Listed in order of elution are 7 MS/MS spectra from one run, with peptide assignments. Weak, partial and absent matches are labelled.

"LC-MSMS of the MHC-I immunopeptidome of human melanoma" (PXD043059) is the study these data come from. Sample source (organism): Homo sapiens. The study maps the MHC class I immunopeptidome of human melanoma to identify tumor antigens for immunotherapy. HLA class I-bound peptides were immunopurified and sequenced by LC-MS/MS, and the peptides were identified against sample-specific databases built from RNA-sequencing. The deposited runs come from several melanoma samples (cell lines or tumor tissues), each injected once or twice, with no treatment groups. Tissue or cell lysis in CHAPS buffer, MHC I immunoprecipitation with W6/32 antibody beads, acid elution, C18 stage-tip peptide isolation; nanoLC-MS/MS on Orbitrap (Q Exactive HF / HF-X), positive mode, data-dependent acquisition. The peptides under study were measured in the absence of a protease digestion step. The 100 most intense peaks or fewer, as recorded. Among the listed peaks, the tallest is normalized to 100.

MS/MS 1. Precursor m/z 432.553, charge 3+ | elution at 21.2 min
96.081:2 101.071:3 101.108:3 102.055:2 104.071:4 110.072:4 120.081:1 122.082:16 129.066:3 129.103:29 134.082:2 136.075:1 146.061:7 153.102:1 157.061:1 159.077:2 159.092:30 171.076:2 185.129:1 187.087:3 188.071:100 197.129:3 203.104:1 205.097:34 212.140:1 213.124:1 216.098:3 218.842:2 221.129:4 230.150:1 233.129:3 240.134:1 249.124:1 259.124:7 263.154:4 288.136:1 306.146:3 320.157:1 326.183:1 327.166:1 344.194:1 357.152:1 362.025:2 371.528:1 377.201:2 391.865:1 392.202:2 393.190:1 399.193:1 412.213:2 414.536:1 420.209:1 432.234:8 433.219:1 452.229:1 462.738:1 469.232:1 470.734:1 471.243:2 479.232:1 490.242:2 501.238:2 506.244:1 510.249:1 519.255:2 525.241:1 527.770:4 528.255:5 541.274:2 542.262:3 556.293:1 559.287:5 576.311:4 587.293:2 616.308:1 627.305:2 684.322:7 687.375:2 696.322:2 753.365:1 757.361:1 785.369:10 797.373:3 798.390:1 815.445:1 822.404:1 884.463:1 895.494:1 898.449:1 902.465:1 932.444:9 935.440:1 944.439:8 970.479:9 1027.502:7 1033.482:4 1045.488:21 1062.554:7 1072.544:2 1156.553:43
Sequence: unassigned

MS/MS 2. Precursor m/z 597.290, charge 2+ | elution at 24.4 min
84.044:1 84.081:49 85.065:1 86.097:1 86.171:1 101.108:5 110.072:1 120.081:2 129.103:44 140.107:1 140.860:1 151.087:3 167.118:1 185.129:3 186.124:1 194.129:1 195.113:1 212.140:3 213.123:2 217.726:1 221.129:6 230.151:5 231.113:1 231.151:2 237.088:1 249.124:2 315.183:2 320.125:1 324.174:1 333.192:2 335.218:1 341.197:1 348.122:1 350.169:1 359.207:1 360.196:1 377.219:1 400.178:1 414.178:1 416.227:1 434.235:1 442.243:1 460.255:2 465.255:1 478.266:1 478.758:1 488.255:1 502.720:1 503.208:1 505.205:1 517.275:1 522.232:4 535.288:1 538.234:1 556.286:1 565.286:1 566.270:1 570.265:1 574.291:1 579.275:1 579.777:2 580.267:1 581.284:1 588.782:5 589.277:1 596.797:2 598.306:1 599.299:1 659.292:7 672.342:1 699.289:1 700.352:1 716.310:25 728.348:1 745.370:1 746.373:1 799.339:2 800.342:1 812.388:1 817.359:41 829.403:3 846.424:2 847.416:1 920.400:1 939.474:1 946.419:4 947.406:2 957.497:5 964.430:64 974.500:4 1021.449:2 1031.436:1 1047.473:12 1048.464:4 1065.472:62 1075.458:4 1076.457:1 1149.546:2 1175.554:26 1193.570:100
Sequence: no confident match

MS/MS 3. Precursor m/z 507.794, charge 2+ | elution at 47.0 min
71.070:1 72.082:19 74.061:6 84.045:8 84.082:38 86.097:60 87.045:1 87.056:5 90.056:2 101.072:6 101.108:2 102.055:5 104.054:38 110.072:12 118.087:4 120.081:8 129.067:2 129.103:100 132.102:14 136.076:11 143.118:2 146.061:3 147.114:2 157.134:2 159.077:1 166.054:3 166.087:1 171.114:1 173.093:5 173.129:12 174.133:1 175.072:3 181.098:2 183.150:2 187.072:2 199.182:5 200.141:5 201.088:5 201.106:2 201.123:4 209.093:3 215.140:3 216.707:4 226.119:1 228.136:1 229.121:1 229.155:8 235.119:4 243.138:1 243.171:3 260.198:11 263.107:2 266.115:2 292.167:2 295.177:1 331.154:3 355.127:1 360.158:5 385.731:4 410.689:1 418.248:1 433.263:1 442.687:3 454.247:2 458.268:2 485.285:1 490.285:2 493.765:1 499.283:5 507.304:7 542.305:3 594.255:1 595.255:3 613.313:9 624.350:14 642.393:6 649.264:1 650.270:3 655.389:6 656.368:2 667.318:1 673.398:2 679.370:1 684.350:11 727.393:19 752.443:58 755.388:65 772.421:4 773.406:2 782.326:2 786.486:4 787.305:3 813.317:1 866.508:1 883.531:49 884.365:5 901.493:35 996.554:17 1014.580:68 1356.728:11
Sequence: MPLRDAAKL
ID confidence: confident
Taxon: Homo sapiens; Residues whose order the peaks leave open: R4-D5
Interpreted peaks: 84.082 [imm. K-NH3]; 86.097 [imm. L/I]; 101.108 [imm. K]; 104.054 [imm. M]; 132.102 [y1]; 201.106 [a2]; 243.171 [y2-NH3]; 260.198 [y2]; 433.263 [y8-H2O++]; 499.283 [precursor-NH3++]; 613.313 [b5]; 624.350 [internal PLRDAA]; 655.389 [y6-H2O]; 656.368 [y6-NH3]; 667.318 [b6-NH3]; 673.398 [y6]; 684.350 [b6]; 727.393 [a7]; 755.388 [b7]; 786.486 [y7]; 866.508 [y8-NH3]; 883.531 [y8]; 1014.580 [precursor]

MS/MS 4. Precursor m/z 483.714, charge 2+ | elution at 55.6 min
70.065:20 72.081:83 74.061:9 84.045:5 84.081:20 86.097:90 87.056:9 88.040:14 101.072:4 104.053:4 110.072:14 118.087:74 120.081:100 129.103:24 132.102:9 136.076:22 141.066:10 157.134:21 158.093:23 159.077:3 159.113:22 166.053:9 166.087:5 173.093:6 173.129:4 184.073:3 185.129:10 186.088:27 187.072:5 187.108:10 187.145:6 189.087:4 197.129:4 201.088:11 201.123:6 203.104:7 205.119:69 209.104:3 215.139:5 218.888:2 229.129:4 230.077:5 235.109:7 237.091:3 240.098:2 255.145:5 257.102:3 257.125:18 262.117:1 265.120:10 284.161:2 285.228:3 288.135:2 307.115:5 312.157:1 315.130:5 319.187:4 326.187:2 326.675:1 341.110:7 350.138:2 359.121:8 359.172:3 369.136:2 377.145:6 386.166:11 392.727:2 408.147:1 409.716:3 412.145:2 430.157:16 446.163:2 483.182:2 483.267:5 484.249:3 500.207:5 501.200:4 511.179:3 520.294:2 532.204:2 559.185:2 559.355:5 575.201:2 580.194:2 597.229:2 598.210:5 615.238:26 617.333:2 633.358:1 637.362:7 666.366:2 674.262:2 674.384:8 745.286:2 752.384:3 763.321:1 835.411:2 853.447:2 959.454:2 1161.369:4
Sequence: NAAENDFSV
ID confidence: confident
Taxon: Homo sapiens; Residues whose order the peaks leave open: N1-A2
Interpreted peaks: 72.081 [imm. V]; 84.045 [imm. E-H2O]; 87.056 [a1]; 88.040 [imm. D]; 118.087 [y1]; 120.081 [imm. F]; 158.093 [a2]; 173.093 [internal AE-CO]; 186.088 [b2]; 187.108 [y2-H2O]; 201.088 [internal AE]; 205.119 [y2]; 229.129 [a3]; 230.077 [internal ND]; 235.109 [internal FS]; 240.098 [b3-NH3]; 257.125 [b3]; 315.130 [internal AEN]; 341.110 [internal END-H2O]; 350.138 [internal DFS]; 359.121 [internal END]; 369.136 [b4-NH3]; 377.145 [internal NDF]; 386.166 [b4]; 430.157 [internal AEND]; 500.207 [b5]; 597.229 [b6-H2O]; 598.210 [b6-NH3]; 615.238 [b6]; 745.286 [b7-NH3]; 763.321 [y7-H2O]

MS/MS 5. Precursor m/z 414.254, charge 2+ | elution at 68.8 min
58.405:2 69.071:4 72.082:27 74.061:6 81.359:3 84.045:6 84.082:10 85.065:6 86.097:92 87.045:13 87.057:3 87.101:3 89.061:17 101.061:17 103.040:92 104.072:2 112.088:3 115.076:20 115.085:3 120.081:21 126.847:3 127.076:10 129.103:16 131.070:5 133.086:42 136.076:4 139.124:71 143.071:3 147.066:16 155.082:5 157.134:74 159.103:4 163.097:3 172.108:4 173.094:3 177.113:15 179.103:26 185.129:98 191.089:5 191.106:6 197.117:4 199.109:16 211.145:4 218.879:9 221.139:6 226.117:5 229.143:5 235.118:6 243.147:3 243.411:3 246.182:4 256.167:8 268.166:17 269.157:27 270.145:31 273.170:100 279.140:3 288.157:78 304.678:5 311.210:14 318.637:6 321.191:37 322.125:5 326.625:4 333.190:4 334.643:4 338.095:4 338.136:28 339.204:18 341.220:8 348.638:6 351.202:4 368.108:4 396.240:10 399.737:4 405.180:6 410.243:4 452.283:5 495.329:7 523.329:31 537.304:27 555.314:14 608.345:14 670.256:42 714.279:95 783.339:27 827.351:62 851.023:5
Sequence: no reliable match

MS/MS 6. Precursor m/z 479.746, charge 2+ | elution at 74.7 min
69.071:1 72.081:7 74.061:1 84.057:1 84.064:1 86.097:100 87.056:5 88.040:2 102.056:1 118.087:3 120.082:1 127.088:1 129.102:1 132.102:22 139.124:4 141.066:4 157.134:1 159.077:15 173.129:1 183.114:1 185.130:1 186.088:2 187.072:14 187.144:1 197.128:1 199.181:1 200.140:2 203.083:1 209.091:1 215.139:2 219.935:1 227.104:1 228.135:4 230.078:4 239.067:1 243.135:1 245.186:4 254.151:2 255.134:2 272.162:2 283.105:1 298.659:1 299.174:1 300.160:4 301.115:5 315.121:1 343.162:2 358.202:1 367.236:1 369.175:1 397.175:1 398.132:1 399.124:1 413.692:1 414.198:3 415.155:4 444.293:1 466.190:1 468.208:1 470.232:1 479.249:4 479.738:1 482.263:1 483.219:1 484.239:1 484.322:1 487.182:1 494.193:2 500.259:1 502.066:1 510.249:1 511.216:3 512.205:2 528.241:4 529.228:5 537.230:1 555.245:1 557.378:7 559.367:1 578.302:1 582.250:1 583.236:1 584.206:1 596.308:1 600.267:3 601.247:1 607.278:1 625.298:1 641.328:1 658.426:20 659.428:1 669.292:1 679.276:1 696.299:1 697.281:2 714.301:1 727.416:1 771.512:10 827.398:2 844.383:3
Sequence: DAINDANLL
ID confidence: probable
Taxon: Homo sapiens; Residues whose order the peaks leave open: D1-A2
Interpreted peaks: 86.097 [imm. L/I]; 87.056 [imm. N]; 88.040 [a1]; 132.102 [y1]; 157.134 [internal AI-CO]; 159.077 [a2]; 185.130 [internal AI]; 186.088 [internal AN]; 187.072 [b2]; 200.140 [internal IN-CO]; 228.135 [internal IN]; 230.078 [internal ND]; 245.186 [y2]; 272.162 [a3]; 299.174 [internal AIN]; 300.160 [b3]; 301.115 [internal NDA]; 343.162 [internal IND]; 397.175 [b4-NH3]; 414.198 [b4]; 511.216 [b5-H2O]; 512.205 [b5-NH3]; 529.228 [b5]; 582.250 [b6-H2O]; 583.236 [b6-NH3]; 600.267 [b6]; 641.328 [y6-H2O]; 696.299 [b7-H2O]; 697.281 [b7-NH3]; 714.301 [b7]; 827.398 [b8]
Further peaks fit a co-eluting peptide: GEITLRGLV/2 at m/z 479.29, with 118.087 [y1]; 444.293 [y4]; 557.378 [y5]; 658.426 [y6]; 727.416 [b7]; 771.512 [y7]

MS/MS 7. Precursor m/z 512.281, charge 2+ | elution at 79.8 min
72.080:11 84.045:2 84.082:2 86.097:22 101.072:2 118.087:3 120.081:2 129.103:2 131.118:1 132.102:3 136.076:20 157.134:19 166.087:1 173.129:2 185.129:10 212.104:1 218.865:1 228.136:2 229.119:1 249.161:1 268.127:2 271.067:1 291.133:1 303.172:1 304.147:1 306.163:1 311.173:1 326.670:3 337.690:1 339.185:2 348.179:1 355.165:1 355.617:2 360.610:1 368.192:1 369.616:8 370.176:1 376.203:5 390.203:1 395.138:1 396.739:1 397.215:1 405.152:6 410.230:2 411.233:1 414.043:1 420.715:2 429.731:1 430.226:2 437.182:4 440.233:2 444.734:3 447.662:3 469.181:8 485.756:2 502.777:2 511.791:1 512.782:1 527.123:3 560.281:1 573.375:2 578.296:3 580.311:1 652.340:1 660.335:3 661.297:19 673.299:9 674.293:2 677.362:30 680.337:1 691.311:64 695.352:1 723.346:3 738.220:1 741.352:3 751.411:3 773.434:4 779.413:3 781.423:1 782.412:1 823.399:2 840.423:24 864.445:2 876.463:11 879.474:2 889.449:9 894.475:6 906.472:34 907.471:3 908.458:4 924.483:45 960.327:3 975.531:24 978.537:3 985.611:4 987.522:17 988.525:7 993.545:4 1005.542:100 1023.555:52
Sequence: unassigned